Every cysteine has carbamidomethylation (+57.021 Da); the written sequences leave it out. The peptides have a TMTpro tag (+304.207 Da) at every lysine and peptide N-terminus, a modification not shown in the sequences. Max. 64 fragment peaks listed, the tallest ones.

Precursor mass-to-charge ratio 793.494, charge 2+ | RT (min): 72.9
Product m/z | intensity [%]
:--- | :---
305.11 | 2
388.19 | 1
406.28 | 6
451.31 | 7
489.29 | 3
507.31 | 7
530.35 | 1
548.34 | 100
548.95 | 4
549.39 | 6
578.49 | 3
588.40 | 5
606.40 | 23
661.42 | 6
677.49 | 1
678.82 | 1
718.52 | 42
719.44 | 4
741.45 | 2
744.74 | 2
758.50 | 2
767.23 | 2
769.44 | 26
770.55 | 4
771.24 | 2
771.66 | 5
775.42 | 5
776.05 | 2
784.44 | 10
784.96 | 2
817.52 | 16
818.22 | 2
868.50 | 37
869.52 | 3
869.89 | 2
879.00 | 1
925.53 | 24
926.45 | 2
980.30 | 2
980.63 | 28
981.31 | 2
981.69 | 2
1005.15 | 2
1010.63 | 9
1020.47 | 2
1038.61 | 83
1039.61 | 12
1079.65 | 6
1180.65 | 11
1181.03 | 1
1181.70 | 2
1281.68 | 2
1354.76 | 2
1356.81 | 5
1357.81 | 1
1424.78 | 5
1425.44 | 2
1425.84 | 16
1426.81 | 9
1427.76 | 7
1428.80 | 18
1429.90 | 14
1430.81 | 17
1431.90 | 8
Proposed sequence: TTVYVGLPK
Match confidence: firm
Elemental formula: C62[13C]14H126N12[15N]4O19
Calculated monoisotopic mass: 1584.9736 Da
Bonds covered: 8 of 8
Protein: Bona fide RidA/YjgF/TdcF/RutC subgroup (KY5_5130, A0A291QF16)
Location: 115-123
Organism: Streptomyces formicae
Precursor neutral mass: 1584.973 Da
Residues the ladder does not order: none
What each peak is: 451.31: y1 | 548.34: y2 | 661.42: y3 | 718.52: y4 | 817.52: y5 | 980.63: y6 | 1079.65: y7 | 1180.65: y8 | 406.28: b1 | 507.31: b2 | 606.40: b3 | 769.44: b4 | 868.50: b5 | 925.53: b6 | 1038.61: b7 | 489.29: b2-H2O | 588.40: b3-H2O | 578.49: a3 | 1010.63: a7 | 784.44: p-H2O++ | 719.44: y4 isotope | 770.55: b4 isotope | 869.52: b5 isotope | 926.45: b6 isotope | 1039.61: b7 isotope

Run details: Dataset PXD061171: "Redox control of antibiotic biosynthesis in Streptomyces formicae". Sample from Streptomyces formicae. Conditions of this sample: material: whole-cell biomass; medium: SFM agar; time: 5 days growth. Protease for the digest: trypsin. Instrument: Orbitrap Eclipse; fragmentation: CID. The fragment scans are low resolution (about ±0.5 m/z).